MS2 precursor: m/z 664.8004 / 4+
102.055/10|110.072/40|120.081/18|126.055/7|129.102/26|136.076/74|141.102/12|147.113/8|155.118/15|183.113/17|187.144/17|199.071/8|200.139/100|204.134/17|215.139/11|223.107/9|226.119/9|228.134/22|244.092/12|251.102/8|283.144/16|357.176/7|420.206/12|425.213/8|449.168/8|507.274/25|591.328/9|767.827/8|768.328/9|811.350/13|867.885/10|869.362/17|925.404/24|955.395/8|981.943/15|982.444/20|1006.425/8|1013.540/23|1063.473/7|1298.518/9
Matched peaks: {"y1": 147.11, "y2": 204.13, "y4": 420.21, "y8": 869.36, "y9": 1006.43, "y11": 1298.52, "y13^2": 767.83, "y14^2": 811.35, "y15^2": 867.89, "y16^2": 925.40, "y17^2": 981.94, "y18^2": 1063.47, "b2": 228.13, "b3": 357.18, "y1-H2O": 129.10, "a2": 200.14, "SY-CO internal": 223.11, "SY internal": 251.10, "imm(E)": 102.06, "imm(H)": 110.07, "imm(Y)": 136.08, "y13^2 iso1": 768.33, "y17^2 iso1": 982.44}
Interpretation: NIESSYLDLSHVYEHGNYDSEGK
Reliability: confident, 99%
Close rivals: n/a
Monoisotopic mass: 2655.1725 Da
Order not fixed by the main ion series: N1-I2, H11-V12, Y13-E14, G16-D19, S20-E21

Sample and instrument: The sample was sourced from Aedes aegypti aegypti. Sample conditions: material: eggshell from mature ovarian follicles; extract: 6 M guanidine hydrochloride extraction, gel band; time: 4 days after blood meal. Protein digestion was performed with trypsin. Spectra were acquired on Q Exactive Plus.